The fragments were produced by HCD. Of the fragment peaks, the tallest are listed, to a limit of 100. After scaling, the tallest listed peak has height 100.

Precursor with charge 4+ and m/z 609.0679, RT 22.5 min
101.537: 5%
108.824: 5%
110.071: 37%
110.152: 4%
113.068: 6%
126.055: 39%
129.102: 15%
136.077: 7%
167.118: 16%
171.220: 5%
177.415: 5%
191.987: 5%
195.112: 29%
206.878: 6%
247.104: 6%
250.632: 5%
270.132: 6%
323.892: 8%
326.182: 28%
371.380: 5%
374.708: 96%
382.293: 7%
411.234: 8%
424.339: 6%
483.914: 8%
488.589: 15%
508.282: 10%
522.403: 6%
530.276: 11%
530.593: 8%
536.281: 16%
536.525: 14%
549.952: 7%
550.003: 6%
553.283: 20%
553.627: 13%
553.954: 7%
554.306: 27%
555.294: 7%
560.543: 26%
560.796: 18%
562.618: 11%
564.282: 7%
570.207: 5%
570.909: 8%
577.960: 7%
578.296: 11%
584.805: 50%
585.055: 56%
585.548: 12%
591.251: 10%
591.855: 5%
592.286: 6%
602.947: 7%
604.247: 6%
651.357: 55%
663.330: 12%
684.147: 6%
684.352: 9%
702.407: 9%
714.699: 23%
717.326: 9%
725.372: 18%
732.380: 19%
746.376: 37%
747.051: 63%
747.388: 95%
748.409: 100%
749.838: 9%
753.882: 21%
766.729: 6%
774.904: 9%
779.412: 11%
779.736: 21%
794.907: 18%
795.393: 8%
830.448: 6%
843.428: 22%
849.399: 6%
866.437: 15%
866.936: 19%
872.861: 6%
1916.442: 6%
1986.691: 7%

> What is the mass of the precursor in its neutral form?
2432.242 Da, where the mass equals 4 times (m/z − 1.00728).

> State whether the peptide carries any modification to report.
No, none to report.

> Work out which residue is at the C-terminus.
It is arginine (R).

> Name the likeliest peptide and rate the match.
PPPPQGKPQGPPQQGGHPPPPQGR
Reliability: 99%

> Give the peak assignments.
mz,ion
748.409,y7
374.708,y7(2+)
747.388,y22(3+)+i
747.051,y22(3+)
585.055,y23(4+)+i
651.357,y6
584.805,y23(4+)
746.376,b15(2+)
110.071,immonium H
195.112,b2
326.182,y6(2+)
554.306,y5
560.543,y22(4+)
714.699,y21(3+)
843.428,b17(2+)
753.882,y15(2+)
866.936,y17(2+)+i
725.372,y14(2+)
560.796,y22(4+)+i
167.118,a2
536.281,y21(4+)
866.437,y17(2+)
578.296,y17(3+)+i
562.618,b17(3+)
779.412,y23(3+)
774.904,b16(2+)
483.914,y14(3+)
411.234,internal PQGK
564.282,y11(2+)
577.960,y17(3+)